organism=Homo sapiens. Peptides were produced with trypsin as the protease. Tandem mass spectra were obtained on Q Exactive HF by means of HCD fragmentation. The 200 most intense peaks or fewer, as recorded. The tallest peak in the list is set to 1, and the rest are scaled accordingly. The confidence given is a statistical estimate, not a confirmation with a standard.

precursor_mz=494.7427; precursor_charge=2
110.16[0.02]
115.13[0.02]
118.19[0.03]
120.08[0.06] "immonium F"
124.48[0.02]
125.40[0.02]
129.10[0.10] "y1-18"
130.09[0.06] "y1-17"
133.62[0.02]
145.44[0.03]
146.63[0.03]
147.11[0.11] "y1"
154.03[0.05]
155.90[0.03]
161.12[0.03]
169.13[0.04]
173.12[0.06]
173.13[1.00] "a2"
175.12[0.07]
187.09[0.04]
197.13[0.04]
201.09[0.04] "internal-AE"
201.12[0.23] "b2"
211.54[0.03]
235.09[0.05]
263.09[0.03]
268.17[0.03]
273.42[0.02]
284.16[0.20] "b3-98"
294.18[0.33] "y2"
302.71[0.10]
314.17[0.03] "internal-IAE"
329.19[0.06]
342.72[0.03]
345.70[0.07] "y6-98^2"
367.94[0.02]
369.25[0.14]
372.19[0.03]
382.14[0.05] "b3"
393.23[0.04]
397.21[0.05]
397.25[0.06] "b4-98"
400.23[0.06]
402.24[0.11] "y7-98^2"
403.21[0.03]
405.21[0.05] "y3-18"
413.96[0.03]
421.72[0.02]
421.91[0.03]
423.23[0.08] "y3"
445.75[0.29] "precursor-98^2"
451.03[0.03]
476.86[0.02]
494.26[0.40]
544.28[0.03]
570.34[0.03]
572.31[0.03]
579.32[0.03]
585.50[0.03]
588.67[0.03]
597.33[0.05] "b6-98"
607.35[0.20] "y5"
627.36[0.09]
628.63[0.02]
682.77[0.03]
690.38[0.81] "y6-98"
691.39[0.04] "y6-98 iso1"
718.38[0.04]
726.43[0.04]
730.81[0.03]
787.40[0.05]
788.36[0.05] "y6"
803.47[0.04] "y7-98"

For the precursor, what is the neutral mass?
Evaluating 2 × (m/z − 1.00728) gives 987.471 Da.

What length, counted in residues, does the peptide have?
8 amino acid residues.

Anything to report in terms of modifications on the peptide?
Yep: phosphorylation on T3.

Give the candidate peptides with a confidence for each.
SLT[Phospho]IAEFK
Confidence: 0.99

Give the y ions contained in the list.
y1, y2, y3, y5 and y6.

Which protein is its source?
Tubulin-folding cofactor B (TBCB, Q99426), residues 31 to 38.